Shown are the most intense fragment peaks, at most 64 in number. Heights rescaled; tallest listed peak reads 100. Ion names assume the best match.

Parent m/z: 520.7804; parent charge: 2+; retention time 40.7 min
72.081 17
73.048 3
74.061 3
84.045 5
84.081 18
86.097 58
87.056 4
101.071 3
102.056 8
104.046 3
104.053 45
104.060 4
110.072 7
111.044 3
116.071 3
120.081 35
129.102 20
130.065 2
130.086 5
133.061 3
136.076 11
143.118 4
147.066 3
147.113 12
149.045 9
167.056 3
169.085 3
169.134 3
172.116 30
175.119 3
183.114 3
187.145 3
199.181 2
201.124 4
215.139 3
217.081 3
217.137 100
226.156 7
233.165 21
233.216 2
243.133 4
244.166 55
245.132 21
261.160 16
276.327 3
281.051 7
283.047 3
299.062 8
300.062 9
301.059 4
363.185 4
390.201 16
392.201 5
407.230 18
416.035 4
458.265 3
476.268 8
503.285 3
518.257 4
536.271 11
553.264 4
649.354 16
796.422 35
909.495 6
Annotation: {"84.045": "E-H2O immonium", "84.081": "K-NH3 immonium", "86.097": "L/I immonium", "102.056": "E immonium", "104.053": "M immonium", "120.081": "F immonium", "129.102": "y1-H2O", "130.086": "y1-NH3", "136.076": "Y immonium", "147.113": "y1", "215.139": "int IE-CO", "217.137": "a2", "226.156": "y2-H2O", "233.165": "int LF-CO", "243.133": "int IE", "244.166": "y2", "245.132": "b2", "261.160": "int LF", "390.201": "y3-NH3", "392.201": "b3", "407.230": "y3", "503.285": "int LFIE", "518.257": "y4-H2O", "536.271": "y4", "553.264": "int FIEY", "649.354": "y5", "796.422": "y6"}
Putative peptide: MLFIEYPK [99%]
PTMs: none | Elemental formula: C51H77N9O12S | Mass error: +4.8 ppm | Matched intensity: 75% | Backbone bonds with an ion: 6 of 7 | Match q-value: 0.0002 | Order taken from the database: M1-L2

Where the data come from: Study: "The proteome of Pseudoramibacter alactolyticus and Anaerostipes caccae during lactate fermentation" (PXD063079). Organisms in this study: Anaerostipes caccae and Pseudoramibacter alactolyticus. Proteomics of the chain-elongating bacteria Pseudoramibacter alactolyticus and Anaerostipes caccae grown on lactate with added acetate. For P. alactolyticus, the effect of leaving out acetate on the soluble proteome was also tested by comparing cultures grown on lactate with and without acetate. Recorded for this sample: material: cells; time: mid-exponential phase. Cleavage enzyme: trypsin. Instrument used: Q Exactive. Fragmentation used: HCD.